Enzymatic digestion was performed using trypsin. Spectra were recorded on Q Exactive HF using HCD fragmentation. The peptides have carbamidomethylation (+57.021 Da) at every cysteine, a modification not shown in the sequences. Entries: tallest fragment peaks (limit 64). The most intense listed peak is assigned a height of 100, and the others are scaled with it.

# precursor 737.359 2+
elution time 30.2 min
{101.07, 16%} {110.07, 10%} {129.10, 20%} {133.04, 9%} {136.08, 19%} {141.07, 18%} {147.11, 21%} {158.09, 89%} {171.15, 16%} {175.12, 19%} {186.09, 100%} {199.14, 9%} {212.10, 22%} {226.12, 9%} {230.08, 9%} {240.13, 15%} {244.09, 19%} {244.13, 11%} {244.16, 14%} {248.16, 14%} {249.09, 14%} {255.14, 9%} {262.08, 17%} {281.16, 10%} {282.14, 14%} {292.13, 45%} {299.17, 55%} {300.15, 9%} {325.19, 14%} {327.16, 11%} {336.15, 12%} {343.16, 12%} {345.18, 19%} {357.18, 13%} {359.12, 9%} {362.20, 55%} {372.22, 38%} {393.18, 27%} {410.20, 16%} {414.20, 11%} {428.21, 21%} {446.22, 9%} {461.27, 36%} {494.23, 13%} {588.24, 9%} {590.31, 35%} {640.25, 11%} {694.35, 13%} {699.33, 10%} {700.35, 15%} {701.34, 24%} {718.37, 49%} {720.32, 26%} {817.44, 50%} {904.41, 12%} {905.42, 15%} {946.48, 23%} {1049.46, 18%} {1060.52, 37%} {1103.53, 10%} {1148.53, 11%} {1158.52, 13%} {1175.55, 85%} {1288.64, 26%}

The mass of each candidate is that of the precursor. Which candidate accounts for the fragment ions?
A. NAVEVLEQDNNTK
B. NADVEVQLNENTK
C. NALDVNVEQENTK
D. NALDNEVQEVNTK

D, NALDNEVQEVNTK. b and y ions that find a matching peak: 7 for A, 6 for B, 9 for C and 14 for D.

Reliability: 0.99
Fragment matches:
y1 147.11
y2 248.16
y3 362.20
y4 461.27
y5 590.31
y6 718.37
y7 817.44
y8 946.48
y9 1060.52
y10 1175.55
y11 1288.64
b2 186.09
b3 299.17
b4 414.20
y1-H2O 129.10
y3-NH3 345.18
y6-NH3 701.34
y10-NH3 1158.52
b3-H2O 281.16
b3-NH3 282.14
b6-NH3 640.25
a2 158.09
DN internal 230.08
NE internal 244.09
ALD internal 300.15
LDN internal 343.16
EVQ internal 357.18
DNE internal 359.12
Imm-Q 101.07